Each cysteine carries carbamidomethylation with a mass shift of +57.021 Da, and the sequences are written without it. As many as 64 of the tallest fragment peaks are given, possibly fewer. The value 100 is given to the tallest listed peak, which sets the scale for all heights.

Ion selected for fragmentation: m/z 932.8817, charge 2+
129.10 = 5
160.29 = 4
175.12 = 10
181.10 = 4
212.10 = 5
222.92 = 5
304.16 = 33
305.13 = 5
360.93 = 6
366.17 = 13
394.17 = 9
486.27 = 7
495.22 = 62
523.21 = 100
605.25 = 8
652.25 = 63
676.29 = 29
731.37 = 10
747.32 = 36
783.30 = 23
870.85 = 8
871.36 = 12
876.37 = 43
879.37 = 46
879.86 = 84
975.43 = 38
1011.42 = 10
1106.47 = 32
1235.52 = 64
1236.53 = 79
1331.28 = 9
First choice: (+42.01)-QQMAEEMVEAAGEDER
Posterior probability: 0.90
PTMs: acetylation on the N-terminus
Elemental formula: C73H117N21O32S2
Monoisotopic mass: 1863.7615 Da
Explained intensity: 43%
Bond coverage: 9 of 15
Protein: Splicing factor 3B subunit 3 (SF3B3, Q15393)
Location: 817-832
Measured neutral mass: 1863.749 Da
Stretches of unproven order: Q1-E5, G12-D14
Assigned peaks:
129.10 = 5 <?>
160.29 = 4 <?>
175.12 = 10 <y1>
181.10 = 4 <?>
212.10 = 5 <?>
222.92 = 5 <?>
304.16 = 33 <y2>
305.13 = 5 <?>
360.93 = 6 <?>
366.17 = 13 <?>
394.17 = 9 <?>
486.27 = 7 <?>
495.22 = 62 <?>
523.21 = 100 <?>
605.25 = 8 <y5>
652.25 = 63 <?>
676.29 = 29 <y6>
731.37 = 10 <?>
747.32 = 36 <y7>
783.30 = 23 <?>
870.85 = 8 <?>
871.36 = 12 <?>
876.37 = 43 <y8>
879.37 = 46 <?>
879.86 = 84 <?>
975.43 = 38 <y9>
1011.42 = 10 <?>
1106.47 = 32 <y10>
1235.52 = 64 <y11>
1236.53 = 79 <y11 iso1>
1331.28 = 9 <?>

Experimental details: Organism: Homo sapiens. Precursors were fragmented using HCD.